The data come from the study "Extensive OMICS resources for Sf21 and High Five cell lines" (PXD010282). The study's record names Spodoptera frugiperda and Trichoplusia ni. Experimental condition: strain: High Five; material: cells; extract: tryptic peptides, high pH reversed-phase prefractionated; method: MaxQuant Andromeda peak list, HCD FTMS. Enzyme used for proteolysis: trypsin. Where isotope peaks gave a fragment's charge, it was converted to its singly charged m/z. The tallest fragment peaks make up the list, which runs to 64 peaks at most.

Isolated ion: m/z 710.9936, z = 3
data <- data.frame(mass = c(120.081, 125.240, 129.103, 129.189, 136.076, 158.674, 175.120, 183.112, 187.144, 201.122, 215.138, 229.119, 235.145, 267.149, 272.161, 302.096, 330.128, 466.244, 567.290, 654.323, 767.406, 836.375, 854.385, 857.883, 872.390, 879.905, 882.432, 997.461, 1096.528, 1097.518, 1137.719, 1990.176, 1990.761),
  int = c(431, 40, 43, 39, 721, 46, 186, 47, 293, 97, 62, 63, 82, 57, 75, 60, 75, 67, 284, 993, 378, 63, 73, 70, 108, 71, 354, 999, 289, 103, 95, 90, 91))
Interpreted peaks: y1 +R = 175.12, y3 +YQ = 466.24, y4 +T = 567.29, y5 +S = 654.32, y6 +L = 767.41, y7 +D = 882.43, y8 +D = 997.46, y9 +V = 1096.53, b7 = 872.39, a2 = 267.15, internal-LS-H2O = 183.11, internal-LS = 201.12, internal-DL = 229.12, internal-DGE = 302.10, internal-VDD = 330.13, immonium F = 120.08, immonium Y = 136.08
Best match: FFDGELYYVDDLSTYQR
Confidence: 99%
Competing matches: none
Modified residues: none; Chemical formula: C99H135N21O32; Monoisotopic mass: 2129.9582 Da; Mass error: +0.4 ppm; Intensity explained: 80%; Bond coverage: 9 of 16; Order not shown by the fragments: F1-Y7, Y15-Q16